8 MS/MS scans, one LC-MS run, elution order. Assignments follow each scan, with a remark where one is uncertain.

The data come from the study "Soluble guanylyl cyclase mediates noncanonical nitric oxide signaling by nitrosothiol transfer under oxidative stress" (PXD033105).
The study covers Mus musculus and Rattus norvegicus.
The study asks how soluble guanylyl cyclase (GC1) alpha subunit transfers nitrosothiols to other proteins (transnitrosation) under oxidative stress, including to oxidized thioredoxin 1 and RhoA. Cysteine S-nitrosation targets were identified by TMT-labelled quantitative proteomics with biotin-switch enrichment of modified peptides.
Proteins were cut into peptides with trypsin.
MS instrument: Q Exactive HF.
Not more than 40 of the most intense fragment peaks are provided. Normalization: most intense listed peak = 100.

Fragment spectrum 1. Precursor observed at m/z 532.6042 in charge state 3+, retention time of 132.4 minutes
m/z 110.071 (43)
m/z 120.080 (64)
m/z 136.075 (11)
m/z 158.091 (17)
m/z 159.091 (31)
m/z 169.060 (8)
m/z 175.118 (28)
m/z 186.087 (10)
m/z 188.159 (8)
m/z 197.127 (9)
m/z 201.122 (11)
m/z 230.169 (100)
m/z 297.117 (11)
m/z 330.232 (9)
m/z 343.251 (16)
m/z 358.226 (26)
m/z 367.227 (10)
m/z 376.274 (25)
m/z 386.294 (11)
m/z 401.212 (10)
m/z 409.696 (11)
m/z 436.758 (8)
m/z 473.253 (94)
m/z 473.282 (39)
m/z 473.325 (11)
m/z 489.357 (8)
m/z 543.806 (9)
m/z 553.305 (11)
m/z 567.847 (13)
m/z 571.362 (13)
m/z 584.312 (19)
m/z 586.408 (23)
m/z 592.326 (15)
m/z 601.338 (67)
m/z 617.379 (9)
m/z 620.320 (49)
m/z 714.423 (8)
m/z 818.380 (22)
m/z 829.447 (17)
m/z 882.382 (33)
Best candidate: (+229.16)-QDFM(+15.99)DLQGQLR (99%)
Error: -4.3 ppm | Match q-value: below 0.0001 | Protein: Carnitine O-acetyltransferase (Crat, Q704S8) | Protein positions: 127-137
Annotated peaks:
m/z 110.071 (43) (n/a)
m/z 120.080 (64) (imm(F))
m/z 136.075 (11) (n/a)
m/z 158.091 (17) (y1-NH3)
m/z 159.091 (31) (n/a)
m/z 169.060 (8) (n/a)
m/z 175.118 (28) (y1)
m/z 186.087 (10) (internal QG)
m/z 188.159 (8) (n/a)
m/z 197.127 (9) (n/a)
m/z 201.122 (11) (n/a)
m/z 230.169 (100) (whole tag)
m/z 297.117 (11) (n/a)
m/z 330.232 (9) (a1)
m/z 343.251 (16) (n/a)
m/z 358.226 (26) (b1)
m/z 367.227 (10) (n/a)
m/z 376.274 (25) (n/a)
m/z 386.294 (11) (n/a)
m/z 401.212 (10) (n/a)
m/z 409.696 (11) (n/a)
m/z 436.758 (8) (n/a)
m/z 473.253 (94) (b2)
m/z 473.282 (39) (y4)
m/z 473.325 (11) (n/a)
m/z 489.357 (8) (n/a)
m/z 543.806 (9) (n/a)
m/z 553.305 (11) (n/a)
m/z 567.847 (13) (n/a)
m/z 571.362 (13) (n/a)
m/z 584.312 (19) (y5-NH3)
m/z 586.408 (23) (n/a)
m/z 592.326 (15) (a3)
m/z 601.338 (67) (y5)
m/z 617.379 (9) (n/a)
m/z 620.320 (49) (b3)
m/z 714.423 (8) (y6)
m/z 818.380 (22) (b5-CH4SO)
m/z 829.447 (17) (y7)
m/z 882.382 (33) (b5)

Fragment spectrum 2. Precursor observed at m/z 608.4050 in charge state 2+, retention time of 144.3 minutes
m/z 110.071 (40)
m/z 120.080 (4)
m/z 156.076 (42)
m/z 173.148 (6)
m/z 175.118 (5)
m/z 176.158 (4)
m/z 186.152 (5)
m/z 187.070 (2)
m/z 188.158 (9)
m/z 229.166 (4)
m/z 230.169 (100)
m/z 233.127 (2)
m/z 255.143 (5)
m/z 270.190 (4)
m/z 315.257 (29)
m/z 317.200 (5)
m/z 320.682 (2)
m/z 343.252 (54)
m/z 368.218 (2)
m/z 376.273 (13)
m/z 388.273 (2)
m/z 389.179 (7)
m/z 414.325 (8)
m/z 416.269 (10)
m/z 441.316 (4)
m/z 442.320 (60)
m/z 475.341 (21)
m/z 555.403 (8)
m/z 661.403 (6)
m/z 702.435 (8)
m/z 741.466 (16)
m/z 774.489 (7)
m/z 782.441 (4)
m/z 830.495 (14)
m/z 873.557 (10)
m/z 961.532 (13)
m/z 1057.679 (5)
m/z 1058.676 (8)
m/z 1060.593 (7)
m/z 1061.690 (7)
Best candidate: (+229.16)-IVIADVK(+229.16) (50%); (+229.16)-IVLADVK(+229.16) (50%)
Annotated peaks, taking the likeliest candidate:
m/z 110.071 (40) (n/a)
m/z 120.080 (4) (n/a)
m/z 156.076 (42) (n/a)
m/z 173.148 (6) (n/a)
m/z 175.118 (5) (n/a)
m/z 176.158 (4) (n/a)
m/z 186.152 (5) (n/a)
m/z 187.070 (2) (internal AD)
m/z 188.158 (9) (n/a)
m/z 229.166 (4) (n/a)
m/z 230.169 (100) (whole tag)
m/z 233.127 (2) (n/a)
m/z 255.143 (5) (n/a)
m/z 270.190 (4) (n/a)
m/z 315.257 (29) (a1)
m/z 317.200 (5) (n/a)
m/z 320.682 (2) (n/a)
m/z 343.252 (54) (b1)
m/z 368.218 (2) (n/a)
m/z 376.273 (13) (y1)
m/z 388.273 (2) (n/a)
m/z 389.179 (7) (n/a)
m/z 414.325 (8) (a2)
m/z 416.269 (10) (n/a)
m/z 441.316 (4) (n/a)
m/z 442.320 (60) (b2)
m/z 475.341 (21) (y2)
m/z 555.403 (8) (b3)
m/z 661.403 (6) (y4)
m/z 702.435 (8) (n/a)
m/z 741.466 (16) (b5)
m/z 774.489 (7) (y5)
m/z 782.441 (4) (n/a)
m/z 830.495 (14) (n/a)
m/z 873.557 (10) (y6)
m/z 961.532 (13) (n/a)
m/z 1057.679 (5) (n/a)
m/z 1058.676 (8) (n/a)
m/z 1060.593 (7) (n/a)
m/z 1061.690 (7) (n/a)
Probable co-eluting peptide: (+229.16)-LVPYQMVH [z=2] - y1 156.076, y2 255.143, b4 702.435, b5 830.495, b6 961.532, b7 1060.593

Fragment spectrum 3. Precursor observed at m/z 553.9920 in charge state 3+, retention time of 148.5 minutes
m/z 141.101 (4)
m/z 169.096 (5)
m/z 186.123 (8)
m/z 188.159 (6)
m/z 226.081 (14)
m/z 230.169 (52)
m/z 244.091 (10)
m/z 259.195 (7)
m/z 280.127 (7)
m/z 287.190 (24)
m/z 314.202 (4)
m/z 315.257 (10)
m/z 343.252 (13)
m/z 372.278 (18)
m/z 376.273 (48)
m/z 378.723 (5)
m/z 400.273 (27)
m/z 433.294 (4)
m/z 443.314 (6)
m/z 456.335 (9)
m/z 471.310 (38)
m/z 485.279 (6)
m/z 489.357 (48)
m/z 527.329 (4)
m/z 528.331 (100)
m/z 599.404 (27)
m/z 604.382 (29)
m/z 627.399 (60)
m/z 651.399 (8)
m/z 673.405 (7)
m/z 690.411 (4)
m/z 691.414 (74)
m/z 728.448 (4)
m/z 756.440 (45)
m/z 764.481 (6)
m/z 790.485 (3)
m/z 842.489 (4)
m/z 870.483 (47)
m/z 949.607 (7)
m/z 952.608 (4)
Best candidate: (+229.16)-GLAGVENVSDLK(+229.16) (99%)
Error: -4.0 ppm | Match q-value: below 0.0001 | Protein: Glycogen phosphorylase, muscle form (Pygm, P09812) | Protein positions: 18-29
Annotated peaks:
m/z 141.101 (4) (n/a)
m/z 169.096 (5) (n/a)
m/z 186.123 (8) (n/a)
m/z 188.159 (6) (n/a)
m/z 226.081 (14) (internal EN-H2O)
m/z 230.169 (52) (whole tag)
m/z 244.091 (10) (internal EN)
m/z 259.195 (7) (a1)
m/z 280.127 (7) (n/a)
m/z 287.190 (24) (b1)
m/z 314.202 (4) (n/a)
m/z 315.257 (10) (n/a)
m/z 343.252 (13) (n/a)
m/z 372.278 (18) (a2)
m/z 376.273 (48) (y1)
m/z 378.723 (5) (n/a)
m/z 400.273 (27) (b2)
m/z 433.294 (4) (n/a)
m/z 443.314 (6) (a3)
m/z 456.335 (9) (n/a)
m/z 471.310 (38) (b3)
m/z 485.279 (6) (n/a)
m/z 489.357 (48) (y2)
m/z 527.329 (4) (n/a)
m/z 528.331 (100) (b4)
m/z 599.404 (27) (a5)
m/z 604.382 (29) (y3)
m/z 627.399 (60) (b5)
m/z 651.399 (8) (n/a)
m/z 673.405 (7) (y4-H2O)
m/z 690.411 (4) (n/a)
m/z 691.414 (74) (y4)
m/z 728.448 (4) (a6)
m/z 756.440 (45) (b6)
m/z 764.481 (6) (n/a)
m/z 790.485 (3) (y5)
m/z 842.489 (4) (a7)
m/z 870.483 (47) (b7)
m/z 949.607 (7) (n/a)
m/z 952.608 (4) (n/a)

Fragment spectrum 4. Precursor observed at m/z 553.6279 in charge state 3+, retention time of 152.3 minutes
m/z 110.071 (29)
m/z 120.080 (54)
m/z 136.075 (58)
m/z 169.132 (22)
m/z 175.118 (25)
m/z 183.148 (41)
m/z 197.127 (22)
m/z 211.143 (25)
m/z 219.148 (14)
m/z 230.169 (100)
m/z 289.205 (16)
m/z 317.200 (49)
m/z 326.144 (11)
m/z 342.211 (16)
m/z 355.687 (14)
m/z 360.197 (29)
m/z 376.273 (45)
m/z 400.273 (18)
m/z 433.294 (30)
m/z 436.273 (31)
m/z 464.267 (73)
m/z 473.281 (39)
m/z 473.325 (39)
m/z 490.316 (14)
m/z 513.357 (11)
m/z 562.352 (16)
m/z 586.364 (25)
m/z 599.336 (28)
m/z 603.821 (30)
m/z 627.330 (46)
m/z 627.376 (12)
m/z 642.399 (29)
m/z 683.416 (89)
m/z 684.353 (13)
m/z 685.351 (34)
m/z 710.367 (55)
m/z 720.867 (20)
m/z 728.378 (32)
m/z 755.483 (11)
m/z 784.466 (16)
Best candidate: (+229.16)-SFYTM(+15.99)TPLLGQR (99%)
Error: -4.9 ppm | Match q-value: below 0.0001 | Protein: Epoxide hydrolase 1 (Ephx1, P07687) | Protein positions: 256-267
Annotated peaks:
m/z 110.071 (29) (n/a)
m/z 120.080 (54) (imm(F))
m/z 136.075 (58) (imm(Y))
m/z 169.132 (22) (n/a)
m/z 175.118 (25) (y1)
m/z 183.148 (41) (internal PL-CO)
m/z 197.127 (22) (n/a)
m/z 211.143 (25) (internal PL)
m/z 219.148 (14) (n/a)
m/z 230.169 (100) (whole tag)
m/z 289.205 (16) (a1)
m/z 317.200 (49) (b1)
m/z 326.144 (11) (n/a)
m/z 342.211 (16) (y6 2+)
m/z 355.687 (14) (n/a)
m/z 360.197 (29) (y3)
m/z 376.273 (45) (n/a)
m/z 400.273 (18) (n/a)
m/z 433.294 (30) (n/a)
m/z 436.273 (31) (a2)
m/z 464.267 (73) (b2)
m/z 473.281 (39) (y4)
m/z 473.325 (39) (n/a)
m/z 490.316 (14) (n/a)
m/z 513.357 (11) (n/a)
m/z 562.352 (16) (n/a)
m/z 586.364 (25) (y5)
m/z 599.336 (28) (a3)
m/z 603.821 (30) (n/a)
m/z 627.330 (46) (b3)
m/z 627.376 (12) (n/a)
m/z 642.399 (29) (n/a)
m/z 683.416 (89) (y6)
m/z 684.353 (13) (n/a)
m/z 685.351 (34) (n/a)
m/z 710.367 (55) (b4-H2O)
m/z 720.867 (20) (n/a)
m/z 728.378 (32) (b4)
m/z 755.483 (11) (n/a)
m/z 784.466 (16) (y7)

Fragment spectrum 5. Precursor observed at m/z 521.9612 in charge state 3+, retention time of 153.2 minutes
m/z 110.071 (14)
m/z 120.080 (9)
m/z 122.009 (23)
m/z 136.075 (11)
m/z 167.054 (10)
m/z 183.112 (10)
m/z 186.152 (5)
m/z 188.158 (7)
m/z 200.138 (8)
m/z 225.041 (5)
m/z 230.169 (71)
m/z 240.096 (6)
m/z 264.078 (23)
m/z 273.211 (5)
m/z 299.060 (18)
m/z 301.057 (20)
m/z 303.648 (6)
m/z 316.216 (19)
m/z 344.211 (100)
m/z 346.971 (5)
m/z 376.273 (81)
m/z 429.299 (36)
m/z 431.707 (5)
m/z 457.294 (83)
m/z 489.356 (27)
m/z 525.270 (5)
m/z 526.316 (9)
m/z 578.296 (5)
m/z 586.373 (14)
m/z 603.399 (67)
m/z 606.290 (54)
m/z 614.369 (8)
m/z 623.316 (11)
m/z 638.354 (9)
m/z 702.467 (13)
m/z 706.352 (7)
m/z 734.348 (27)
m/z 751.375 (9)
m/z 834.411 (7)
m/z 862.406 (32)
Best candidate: (+229.16)-NIC(+45.99)QQVNIK(+229.16) (99%)
Error: -3.9 ppm | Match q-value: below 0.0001
Annotated peaks:
m/z 110.071 (14) (n/a)
m/z 120.080 (9) (n/a)
m/z 122.009 (23) (n/a)
m/z 136.075 (11) (n/a)
m/z 167.054 (10) (n/a)
m/z 183.112 (10) (n/a)
m/z 186.152 (5) (n/a)
m/z 188.158 (7) (n/a)
m/z 200.138 (8) (n/a)
m/z 225.041 (5) (n/a)
m/z 230.169 (71) (whole tag)
m/z 240.096 (6) (n/a)
m/z 264.078 (23) (n/a)
m/z 273.211 (5) (n/a)
m/z 299.060 (18) (n/a)
m/z 301.057 (20) (n/a)
m/z 303.648 (6) (n/a)
m/z 316.216 (19) (a1)
m/z 344.211 (100) (b1)
m/z 346.971 (5) (n/a)
m/z 376.273 (81) (y1)
m/z 429.299 (36) (a2)
m/z 431.707 (5) (n/a)
m/z 457.294 (83) (b2)
m/z 489.356 (27) (y2)
m/z 525.270 (5) (n/a)
m/z 526.316 (9) (n/a)
m/z 578.296 (5) (a3)
m/z 586.373 (14) (y3-NH3)
m/z 603.399 (67) (y3)
m/z 606.290 (54) (b3)
m/z 614.369 (8) (n/a)
m/z 623.316 (11) (n/a)
m/z 638.354 (9) (n/a)
m/z 702.467 (13) (y4)
m/z 706.352 (7) (a4)
m/z 734.348 (27) (b4)
m/z 751.375 (9) (n/a)
m/z 834.411 (7) (a5)
m/z 862.406 (32) (b5)

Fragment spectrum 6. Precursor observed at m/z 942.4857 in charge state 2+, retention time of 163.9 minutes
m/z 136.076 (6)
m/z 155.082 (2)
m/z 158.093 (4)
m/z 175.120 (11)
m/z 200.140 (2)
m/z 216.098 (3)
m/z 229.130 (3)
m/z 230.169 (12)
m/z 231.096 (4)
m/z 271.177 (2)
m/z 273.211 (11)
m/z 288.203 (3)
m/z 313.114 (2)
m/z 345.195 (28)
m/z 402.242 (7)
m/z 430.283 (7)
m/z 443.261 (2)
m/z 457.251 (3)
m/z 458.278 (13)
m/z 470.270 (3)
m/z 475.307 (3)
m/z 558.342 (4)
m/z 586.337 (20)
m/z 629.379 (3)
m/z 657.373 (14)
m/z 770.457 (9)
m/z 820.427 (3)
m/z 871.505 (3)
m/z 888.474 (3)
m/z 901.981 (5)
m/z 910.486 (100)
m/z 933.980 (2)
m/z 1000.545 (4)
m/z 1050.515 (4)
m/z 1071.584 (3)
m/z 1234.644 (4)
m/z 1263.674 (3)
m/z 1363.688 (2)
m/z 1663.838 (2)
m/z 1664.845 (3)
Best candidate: (+229.16)-DLQALTEAM(+15.99)YTNLR (99%)
Error: -4.9 ppm | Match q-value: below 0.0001
Annotated peaks:
m/z 136.076 (6) (imm(Y))
m/z 155.082 (2) (n/a)
m/z 158.093 (4) (y1-NH3)
m/z 175.120 (11) (y1)
m/z 200.140 (2) (n/a)
m/z 216.098 (3) (internal TN)
m/z 229.130 (3) (n/a)
m/z 230.169 (12) (whole tag)
m/z 231.096 (4) (internal TE)
m/z 271.177 (2) (y2-NH3)
m/z 273.211 (11) (n/a)
m/z 288.203 (3) (y2)
m/z 313.114 (2) (n/a)
m/z 345.195 (28) (b1)
m/z 402.242 (7) (y3)
m/z 430.283 (7) (a2)
m/z 443.261 (2) (n/a)
m/z 457.251 (3) (n/a)
m/z 458.278 (13) (b2)
m/z 470.270 (3) (n/a)
m/z 475.307 (3) (n/a)
m/z 558.342 (4) (a3)
m/z 586.337 (20) (b3)
m/z 629.379 (3) (a4)
m/z 657.373 (14) (b4)
m/z 770.457 (9) (b5)
m/z 820.427 (3) (y7-CH4SO)
m/z 871.505 (3) (b6)
m/z 888.474 (3) (n/a)
m/z 901.981 (5) (n/a)
m/z 910.486 (100) (precursor-CH4SO 2+)
m/z 933.980 (2) (precursor-NH3 2+)
m/z 1000.545 (4) (b7)
m/z 1050.515 (4) (y9-CH4SO)
m/z 1071.584 (3) (b8)
m/z 1234.644 (4) (y11-CH4SO)
m/z 1263.674 (3) (n/a)
m/z 1363.688 (2) (n/a)
m/z 1663.838 (2) (n/a)
m/z 1664.845 (3) (n/a)

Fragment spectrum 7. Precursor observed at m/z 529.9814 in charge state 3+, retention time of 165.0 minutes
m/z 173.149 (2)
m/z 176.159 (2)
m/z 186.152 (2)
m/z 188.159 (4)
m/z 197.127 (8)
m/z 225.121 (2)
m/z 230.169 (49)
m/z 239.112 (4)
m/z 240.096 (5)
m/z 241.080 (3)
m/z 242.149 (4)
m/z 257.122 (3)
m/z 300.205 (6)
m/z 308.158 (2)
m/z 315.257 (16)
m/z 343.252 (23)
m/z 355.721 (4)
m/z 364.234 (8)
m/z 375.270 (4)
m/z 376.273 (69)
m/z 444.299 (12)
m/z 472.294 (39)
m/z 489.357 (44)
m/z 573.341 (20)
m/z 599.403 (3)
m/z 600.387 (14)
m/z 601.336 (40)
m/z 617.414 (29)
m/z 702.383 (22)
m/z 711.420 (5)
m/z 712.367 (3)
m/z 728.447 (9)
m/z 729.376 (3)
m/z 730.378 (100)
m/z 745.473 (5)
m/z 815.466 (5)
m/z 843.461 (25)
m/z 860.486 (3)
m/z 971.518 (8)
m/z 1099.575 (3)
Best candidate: (+229.16)-LEEELQQLK(+229.16) (99%)
Error: -3.9 ppm | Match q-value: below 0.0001
Annotated peaks:
m/z 173.149 (2) (n/a)
m/z 176.159 (2) (n/a)
m/z 186.152 (2) (n/a)
m/z 188.159 (4) (n/a)
m/z 197.127 (8) (n/a)
m/z 225.121 (2) (n/a)
m/z 230.169 (49) (whole tag)
m/z 239.112 (4) (n/a)
m/z 240.096 (5) (n/a)
m/z 241.080 (3) (n/a)
m/z 242.149 (4) (internal LQ)
m/z 257.122 (3) (internal QQ)
m/z 300.205 (6) (n/a)
m/z 308.158 (2) (n/a)
m/z 315.257 (16) (a1)
m/z 343.252 (23) (b1)
m/z 355.721 (4) (n/a)
m/z 364.234 (8) (n/a)
m/z 375.270 (4) (n/a)
m/z 376.273 (69) (y1)
m/z 444.299 (12) (a2)
m/z 472.294 (39) (b2)
m/z 489.357 (44) (y2)
m/z 573.341 (20) (a3)
m/z 599.403 (3) (y3-H2O)
m/z 600.387 (14) (y3-NH3)
m/z 601.336 (40) (b3)
m/z 617.414 (29) (y3)
m/z 702.383 (22) (a4)
m/z 711.420 (5) (n/a)
m/z 712.367 (3) (b4-H2O)
m/z 728.447 (9) (y4-NH3)
m/z 729.376 (3) (n/a)
m/z 730.378 (100) (b4)
m/z 745.473 (5) (y4)
m/z 815.466 (5) (a5)
m/z 843.461 (25) (b5)
m/z 860.486 (3) (n/a)
m/z 971.518 (8) (b6)
m/z 1099.575 (3) (b7)

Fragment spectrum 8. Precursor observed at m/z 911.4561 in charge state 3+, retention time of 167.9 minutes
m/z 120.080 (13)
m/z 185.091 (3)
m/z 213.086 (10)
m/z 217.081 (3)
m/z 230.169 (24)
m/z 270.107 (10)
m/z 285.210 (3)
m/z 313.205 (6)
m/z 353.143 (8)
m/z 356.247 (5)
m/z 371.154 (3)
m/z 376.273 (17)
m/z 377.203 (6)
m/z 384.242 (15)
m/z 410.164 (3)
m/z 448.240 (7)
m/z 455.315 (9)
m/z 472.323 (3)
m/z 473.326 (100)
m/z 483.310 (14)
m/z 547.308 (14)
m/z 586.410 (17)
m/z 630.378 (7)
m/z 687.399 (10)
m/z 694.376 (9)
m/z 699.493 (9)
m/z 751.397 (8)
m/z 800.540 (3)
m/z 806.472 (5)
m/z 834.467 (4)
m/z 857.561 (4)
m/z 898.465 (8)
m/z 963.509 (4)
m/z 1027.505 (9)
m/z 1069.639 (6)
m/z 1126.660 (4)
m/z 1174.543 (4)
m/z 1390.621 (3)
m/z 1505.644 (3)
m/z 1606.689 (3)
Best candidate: (+229.16)-M(+15.99)AVFGFEM(+15.99)SEDTGPDGTLLPK(+229.16) (99%)
Error: -0.9 ppm | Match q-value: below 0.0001 | Protein: Major vault protein (Mvp, Q62667) | Protein positions: 601-621
Annotated peaks:
m/z 120.080 (13) (imm(F))
m/z 185.091 (3) (internal PD-CO)
m/z 213.086 (10) (internal PD)
m/z 217.081 (3) (internal SE)
m/z 230.169 (24) (whole tag)
m/z 270.107 (10) (internal GPD)
m/z 285.210 (3) (n/a)
m/z 313.205 (6) (n/a)
m/z 353.143 (8) (n/a)
m/z 356.247 (5) (n/a)
m/z 371.154 (3) (internal DTGP)
m/z 376.273 (17) (y1)
m/z 377.203 (6) (b1)
m/z 384.242 (15) (b2-CH4SO)
m/z 410.164 (3) (n/a)
m/z 448.240 (7) (b2)
m/z 455.315 (9) (y2-H2O)
m/z 472.323 (3) (n/a)
m/z 473.326 (100) (y2)
m/z 483.310 (14) (b3-CH4SO)
m/z 547.308 (14) (b3)
m/z 586.410 (17) (y3)
m/z 630.378 (7) (b4-CH4SO)
m/z 687.399 (10) (b5-CH4SO)
m/z 694.376 (9) (b4)
m/z 699.493 (9) (y4)
m/z 751.397 (8) (b5)
m/z 800.540 (3) (y5)
m/z 806.472 (5) (n/a)
m/z 834.467 (4) (b6-CH4SO)
m/z 857.561 (4) (y6)
m/z 898.465 (8) (b6)
m/z 963.509 (4) (b7-CH4SO)
m/z 1027.505 (9) (b7)
m/z 1069.639 (6) (y8)
m/z 1126.660 (4) (y9)
m/z 1174.543 (4) (b8)
m/z 1390.621 (3) (b10)
m/z 1505.644 (3) (b11)
m/z 1606.689 (3) (b12)